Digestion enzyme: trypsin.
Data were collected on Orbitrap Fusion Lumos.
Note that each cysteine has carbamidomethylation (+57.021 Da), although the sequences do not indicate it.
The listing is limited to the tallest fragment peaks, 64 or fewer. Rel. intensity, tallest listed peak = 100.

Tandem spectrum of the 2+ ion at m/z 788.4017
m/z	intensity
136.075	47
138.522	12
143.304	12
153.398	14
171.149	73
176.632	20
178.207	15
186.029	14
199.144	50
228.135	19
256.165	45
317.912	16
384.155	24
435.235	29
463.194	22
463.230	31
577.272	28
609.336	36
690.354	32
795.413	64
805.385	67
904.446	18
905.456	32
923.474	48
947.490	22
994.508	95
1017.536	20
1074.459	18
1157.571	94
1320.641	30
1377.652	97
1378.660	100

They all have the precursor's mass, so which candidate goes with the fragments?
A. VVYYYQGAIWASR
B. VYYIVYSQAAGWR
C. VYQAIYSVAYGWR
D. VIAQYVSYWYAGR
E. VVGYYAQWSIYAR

Answer: E
Tally of matched b and y ions: 2 for A, 0 for B, 0 for C, 0 for D and 9 for E.

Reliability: 99%
Fragment ions: {"136.075": "imm Y", "171.149": "a2+", "199.144": "b2+", "256.165": "b3+", "384.155": "internal GYY", "609.336": "y5+", "795.413": "y6+", "905.456": "y7-H2O+", "923.474": "y7+", "994.508": "y8+", "1157.571": "y9+", "1320.641": "y10+", "1377.652": "y11+", "1378.660": "y11+ M+1"}